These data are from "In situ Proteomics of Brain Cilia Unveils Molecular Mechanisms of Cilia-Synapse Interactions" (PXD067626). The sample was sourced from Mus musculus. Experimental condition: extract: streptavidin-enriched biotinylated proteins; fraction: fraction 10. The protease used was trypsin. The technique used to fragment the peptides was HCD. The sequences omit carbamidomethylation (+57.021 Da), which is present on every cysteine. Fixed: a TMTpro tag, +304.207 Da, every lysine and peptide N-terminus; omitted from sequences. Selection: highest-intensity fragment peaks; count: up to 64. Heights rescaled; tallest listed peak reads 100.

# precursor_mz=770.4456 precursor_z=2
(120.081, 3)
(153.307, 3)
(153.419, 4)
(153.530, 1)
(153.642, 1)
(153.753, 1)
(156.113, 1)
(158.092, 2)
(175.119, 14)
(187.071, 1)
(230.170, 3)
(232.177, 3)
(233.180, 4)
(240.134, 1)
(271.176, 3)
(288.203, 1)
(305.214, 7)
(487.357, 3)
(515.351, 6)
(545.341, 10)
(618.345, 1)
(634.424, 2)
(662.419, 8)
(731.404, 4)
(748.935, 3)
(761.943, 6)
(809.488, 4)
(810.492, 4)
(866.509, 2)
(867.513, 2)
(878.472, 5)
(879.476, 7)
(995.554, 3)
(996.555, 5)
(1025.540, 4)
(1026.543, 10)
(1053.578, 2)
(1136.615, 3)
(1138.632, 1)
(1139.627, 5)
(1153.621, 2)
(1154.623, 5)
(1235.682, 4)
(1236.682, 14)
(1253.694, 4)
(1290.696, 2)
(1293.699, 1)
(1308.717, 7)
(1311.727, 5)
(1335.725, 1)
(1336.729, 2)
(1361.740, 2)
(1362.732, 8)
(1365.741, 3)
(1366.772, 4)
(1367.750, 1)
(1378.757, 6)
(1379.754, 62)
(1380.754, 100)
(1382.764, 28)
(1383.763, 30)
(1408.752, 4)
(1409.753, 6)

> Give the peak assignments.
175.119 [y1 +R] | 288.203 [y2 +L] | 545.341 [y5 +GTV] | 731.404 [y7 +GE] | 878.472 [y8 +F] | 1025.540 [y9 +F] | 1138.632 [y10 +L] | 515.351 [b2 +PL] | 662.419 [b3 +F] | 809.488 [b4 +F] | 866.509 [b5 +G] | 995.554 [b6 +E] | 1153.621 [b8 +GT] | 158.092 [y1-NH3] | 271.176 [y2-NH3] | 487.357 [a2] | 634.424 [a3] | 120.081 [immonium F] | 305.214 [tag ion]

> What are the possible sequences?
PLFFGEGTVLR
Conf.: 0.99

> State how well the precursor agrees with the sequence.
That is an error of -1.0 ppm, since the calculated m/z is 770.4464.